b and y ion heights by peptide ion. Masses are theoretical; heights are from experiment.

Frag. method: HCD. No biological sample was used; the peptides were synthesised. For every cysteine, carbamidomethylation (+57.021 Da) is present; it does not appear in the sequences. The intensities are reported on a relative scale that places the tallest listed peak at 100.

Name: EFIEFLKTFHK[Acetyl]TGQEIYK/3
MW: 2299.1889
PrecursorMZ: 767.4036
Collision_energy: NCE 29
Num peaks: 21
147.113 18 y1
277.118 45 b2
310.176 26 y2
390.202 18 b3
423.260 4 y3
573.301 13 y9++
646.835 4 y10++
680.361 5 y5
697.359 19 y11++
731.890 4 b11++
737.383 16 y6
761.407 100 y12++
817.949 29 y13++
838.430 23 y7
891.483 63 y14++
939.475 6 b15++
956.004 75 y15++
1008.536 21 y8
1012.546 42 y16++
1145.595 5 y9
1393.711 5 y11

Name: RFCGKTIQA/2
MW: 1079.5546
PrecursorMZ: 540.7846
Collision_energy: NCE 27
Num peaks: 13
218.114 68 y2
304.177 4 b2
331.198 9 y3
375.689 8 b6++
389.200 3 y7++
432.245 13 y4
464.207 11 b3
496.261 53 b8++
521.229 10 b4
649.324 36 b5
750.372 26 b6
777.392 3 y7
863.456 100 b7

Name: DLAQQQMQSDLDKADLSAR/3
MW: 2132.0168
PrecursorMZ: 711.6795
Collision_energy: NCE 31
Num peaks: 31
175.119 12 y1
229.118 100 b2
246.156 3 y2
300.155 31 b3
333.188 8 y3
380.719 4 y7++
428.214 9 b4
438.233 4 y8++
446.272 42 y4
494.775 12 y9++
552.288 3 y10++
556.273 7 b5
561.299 21 y5
595.804 34 y11++
632.336 35 y6
659.833 25 y12++
684.331 3 b6
725.354 56 y13++
760.431 29 y7
789.383 42 y14++
853.412 41 y15++
875.458 21 y8
900.925 25 b16++
917.442 20 y16++
944.441 8 b17++
952.960 35 y17++
988.542 15 y9
1103.569 12 y10
1190.601 27 y11
1318.660 11 y12
1449.700 4 y13

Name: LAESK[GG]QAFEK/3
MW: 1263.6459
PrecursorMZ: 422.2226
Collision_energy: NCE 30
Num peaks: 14
147.113 67 y1
185.128 77 b2
276.155 46 y2
314.171 10 b3
401.203 8 b4
423.224 66 y3
432.732 7 y6++
476.248 37 y7++
494.261 100 y4
495.256 21 b8++
576.288 22 y9++
622.320 74 y5
864.457 11 y6
951.489 47 y7

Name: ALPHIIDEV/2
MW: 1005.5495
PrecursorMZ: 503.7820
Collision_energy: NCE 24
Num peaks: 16
118.086 50 y1
185.128 39 b2
247.129 7 y2
362.156 9 y3
380.721 3 b7++
411.721 13 y7++
419.240 6 b4
445.243 15 b8++
475.240 2 y4
532.324 16 b5
588.324 2 y5
645.408 27 b6
725.383 1 y6
760.435 32 b7
822.436 89 y7
889.478 100 b8

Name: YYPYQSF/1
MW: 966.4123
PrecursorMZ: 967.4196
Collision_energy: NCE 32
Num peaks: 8
166.086 45 y1
253.118 7 y2
327.134 48 b2
381.177 55 y3
424.187 21 b3
544.240 10 y4
641.293 100 y5
804.356 15 y6